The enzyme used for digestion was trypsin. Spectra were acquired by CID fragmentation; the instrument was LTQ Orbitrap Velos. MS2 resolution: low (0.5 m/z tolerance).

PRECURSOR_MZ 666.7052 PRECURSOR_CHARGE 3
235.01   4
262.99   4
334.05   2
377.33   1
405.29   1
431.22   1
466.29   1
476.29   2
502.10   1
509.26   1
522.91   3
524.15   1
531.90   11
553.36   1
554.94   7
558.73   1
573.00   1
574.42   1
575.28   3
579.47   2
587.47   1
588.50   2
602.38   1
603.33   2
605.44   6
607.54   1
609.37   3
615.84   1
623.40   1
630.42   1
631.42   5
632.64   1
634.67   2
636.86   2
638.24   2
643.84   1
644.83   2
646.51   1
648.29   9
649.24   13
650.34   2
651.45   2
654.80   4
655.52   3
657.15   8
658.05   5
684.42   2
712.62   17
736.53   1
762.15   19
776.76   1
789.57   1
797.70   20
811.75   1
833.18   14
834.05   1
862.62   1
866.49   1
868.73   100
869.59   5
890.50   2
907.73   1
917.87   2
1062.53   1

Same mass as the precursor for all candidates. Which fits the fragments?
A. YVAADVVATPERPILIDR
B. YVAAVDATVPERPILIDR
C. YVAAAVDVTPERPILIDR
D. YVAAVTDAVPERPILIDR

C, namely YVAAAVDVTPERPILIDR.

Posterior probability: 99%
Explained peaks:
mz,ion
235.01,a2
262.99,b2
334.05,b3
531.90,y14(3+)
554.94,y9(2+)
575.28,b6
605.44,y10(2+)
654.80,y11(2+)
712.62,y12(2+)
762.15,y13(2+)
797.70,y14(2+)
833.18,y15(2+)
868.73,y16(2+)
890.50,b9